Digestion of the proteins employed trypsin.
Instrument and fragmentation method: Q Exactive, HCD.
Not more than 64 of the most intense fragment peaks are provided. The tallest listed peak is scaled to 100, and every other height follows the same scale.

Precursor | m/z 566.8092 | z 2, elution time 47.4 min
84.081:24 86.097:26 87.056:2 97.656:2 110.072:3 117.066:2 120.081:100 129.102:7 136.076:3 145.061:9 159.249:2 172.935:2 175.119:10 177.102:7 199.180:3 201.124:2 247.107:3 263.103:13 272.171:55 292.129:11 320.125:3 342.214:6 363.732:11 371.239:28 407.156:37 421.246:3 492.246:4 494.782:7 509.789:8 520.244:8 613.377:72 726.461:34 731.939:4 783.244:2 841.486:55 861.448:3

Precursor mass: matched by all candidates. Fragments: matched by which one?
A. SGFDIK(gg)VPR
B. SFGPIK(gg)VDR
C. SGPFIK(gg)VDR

Best fit: A

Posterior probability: 99%
Labelled peaks:
120.081 imm F
613.377 y4
272.171 y2
841.486 y6
407.156 b4
726.461 y5
371.239 y3
86.097 imm L/I
263.103 int FD
363.732 y5^2
292.129 b3
175.119 y1
145.061 b2
520.244 b5
494.782 y7^2
342.214 int K(gg)V
492.246 a5
320.125 int GFD
861.448 b7
421.246 y6^2
117.066 a2